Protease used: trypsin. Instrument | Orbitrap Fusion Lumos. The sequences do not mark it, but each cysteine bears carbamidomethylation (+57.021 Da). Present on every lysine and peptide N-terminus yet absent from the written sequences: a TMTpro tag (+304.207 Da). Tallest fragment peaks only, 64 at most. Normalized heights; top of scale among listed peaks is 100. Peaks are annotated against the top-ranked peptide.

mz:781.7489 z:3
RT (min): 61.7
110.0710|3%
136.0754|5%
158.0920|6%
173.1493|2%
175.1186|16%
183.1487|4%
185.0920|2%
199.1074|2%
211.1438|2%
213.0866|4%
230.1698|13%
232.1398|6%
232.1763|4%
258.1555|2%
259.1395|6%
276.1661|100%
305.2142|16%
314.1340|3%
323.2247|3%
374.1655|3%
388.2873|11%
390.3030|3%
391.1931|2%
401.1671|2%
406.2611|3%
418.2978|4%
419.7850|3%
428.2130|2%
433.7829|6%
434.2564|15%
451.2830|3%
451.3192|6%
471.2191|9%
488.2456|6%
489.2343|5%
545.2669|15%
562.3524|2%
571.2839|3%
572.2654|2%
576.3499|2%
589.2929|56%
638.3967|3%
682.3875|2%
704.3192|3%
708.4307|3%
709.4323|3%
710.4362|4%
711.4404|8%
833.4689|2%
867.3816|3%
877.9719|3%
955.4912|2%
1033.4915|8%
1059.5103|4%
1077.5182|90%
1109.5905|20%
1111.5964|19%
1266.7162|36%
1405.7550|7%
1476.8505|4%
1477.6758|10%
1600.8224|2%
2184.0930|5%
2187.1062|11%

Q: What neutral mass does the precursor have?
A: (m/z − 1.00728) × 3 = 2342.225 Da.

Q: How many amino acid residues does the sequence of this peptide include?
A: Length: 15 residues.

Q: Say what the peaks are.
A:
175.12	y1
276.17	y2
391.19	y3
488.25	y4
589.29	y5
704.32	y6
867.38	y7
1077.52	y9
1477.68	y13
955.49	y14^2
434.26	b1
433.78	b2^2
576.35	b5^2
1266.72	b6
682.39	b7^2
1476.85	b8
877.97	b10^2
158.09	y1-17
258.16	y2-18
259.14	y2-17
374.17	y3-17
471.22	y4-17
571.28	y5-18
572.27	y5-17
1059.51	y9-18
406.26	a1
183.15	PL-28 internal
185.09	PS internal
199.11	TP internal
211.14	PL internal
213.09	DP internal
314.13	TDP internal
401.17	PSTD internal
489.23	DPLY internal
136.08	imm. Y
305.21	whole tag

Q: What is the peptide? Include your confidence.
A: EKPSTDPLYDTPDTR
Assignment confidence: very high
Lower-ranked matches: nothing close

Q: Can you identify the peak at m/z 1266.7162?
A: m/z 1266.7162 is labelled b6, which refers to the first 6 residues (EKPSTD), charge 1+.

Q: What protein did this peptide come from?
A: Ras and Rab interactor 1 (Rin1, Q921Q7), residues 27 to 41.

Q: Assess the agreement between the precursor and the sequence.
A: Using the theoretical m/z of 781.7490, one obtains an error of -0.1 ppm.

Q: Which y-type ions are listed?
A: y1, y2, y3, y4, y5, y6, y7, y9, y13 and y14.